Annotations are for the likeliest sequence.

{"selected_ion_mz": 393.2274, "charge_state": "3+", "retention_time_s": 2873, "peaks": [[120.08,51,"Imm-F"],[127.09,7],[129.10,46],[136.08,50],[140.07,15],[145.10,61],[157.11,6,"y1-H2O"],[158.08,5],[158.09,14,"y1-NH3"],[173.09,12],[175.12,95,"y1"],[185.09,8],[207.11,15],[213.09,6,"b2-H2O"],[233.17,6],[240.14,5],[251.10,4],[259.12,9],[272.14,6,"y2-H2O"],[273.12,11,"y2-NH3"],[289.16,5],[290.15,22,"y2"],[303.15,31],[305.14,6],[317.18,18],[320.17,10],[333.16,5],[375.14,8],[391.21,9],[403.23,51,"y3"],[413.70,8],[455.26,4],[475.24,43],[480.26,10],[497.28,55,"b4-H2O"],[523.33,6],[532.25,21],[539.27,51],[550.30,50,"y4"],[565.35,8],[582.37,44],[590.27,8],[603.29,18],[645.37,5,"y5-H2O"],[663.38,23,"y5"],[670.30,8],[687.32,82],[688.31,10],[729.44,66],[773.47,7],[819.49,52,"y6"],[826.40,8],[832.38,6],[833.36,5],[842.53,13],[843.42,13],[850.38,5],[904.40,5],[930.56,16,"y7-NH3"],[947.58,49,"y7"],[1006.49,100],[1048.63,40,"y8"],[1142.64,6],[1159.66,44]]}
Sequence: ETKRIFLDR (99%)
Elemental formula: C52H88N16O15; Precursor error: -1.0 ppm; Share of listed intensity explained: 37%; Bonds covered: 8 of 8; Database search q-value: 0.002; Source protein: Protein FAM220A (FAM220A, Q7Z4H9); Neutral mass: 1176.660 Da; Order taken from the database: none

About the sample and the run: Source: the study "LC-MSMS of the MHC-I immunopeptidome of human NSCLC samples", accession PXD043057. The sample originates from Homo sapiens. Experimental condition: material: lung tumor tissue; clinical group: non-small cell lung carcinoma; extract: MHC class I immunoprecipitation (W6/32), eluted peptides. The experiment did not involve protease digestion of the sample. Instrument: orbitrap.